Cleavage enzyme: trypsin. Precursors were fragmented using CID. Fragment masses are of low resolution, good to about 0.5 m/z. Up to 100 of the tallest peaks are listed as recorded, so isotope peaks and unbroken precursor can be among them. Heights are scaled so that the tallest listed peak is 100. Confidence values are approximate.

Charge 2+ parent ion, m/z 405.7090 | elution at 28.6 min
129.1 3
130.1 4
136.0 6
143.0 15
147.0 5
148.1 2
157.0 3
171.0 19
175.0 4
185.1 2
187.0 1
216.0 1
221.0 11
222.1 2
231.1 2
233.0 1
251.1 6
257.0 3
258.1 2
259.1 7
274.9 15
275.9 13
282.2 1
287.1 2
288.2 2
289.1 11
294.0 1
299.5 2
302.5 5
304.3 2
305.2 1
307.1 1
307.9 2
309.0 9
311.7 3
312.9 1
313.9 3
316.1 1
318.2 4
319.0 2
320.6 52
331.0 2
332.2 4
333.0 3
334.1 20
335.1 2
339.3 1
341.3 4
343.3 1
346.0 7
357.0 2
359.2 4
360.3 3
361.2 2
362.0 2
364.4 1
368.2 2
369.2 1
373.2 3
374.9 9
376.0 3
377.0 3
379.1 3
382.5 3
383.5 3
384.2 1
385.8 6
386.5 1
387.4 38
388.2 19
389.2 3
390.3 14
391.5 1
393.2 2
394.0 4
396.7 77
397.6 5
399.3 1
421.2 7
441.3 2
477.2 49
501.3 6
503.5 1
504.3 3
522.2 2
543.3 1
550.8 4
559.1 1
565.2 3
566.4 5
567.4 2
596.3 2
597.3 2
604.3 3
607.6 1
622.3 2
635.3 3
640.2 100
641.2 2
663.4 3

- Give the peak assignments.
  136.0: imm. Y | 143.0: a2 | 171.0: b2 | 175.0: y1 | 289.1: y2 | 320.6: y5++ | 334.1: b3 | 390.3: y3 | 393.2: a4 | 396.7: precursor-H2O++ | 421.2: b4 | 477.2: y4 | 504.3: b5-H2O | 640.2: y5 | 641.2: y5 13C

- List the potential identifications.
  GLYSTNR
Confidence: firm, 99%

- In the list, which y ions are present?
  y1, y2, y3, y4 and y5.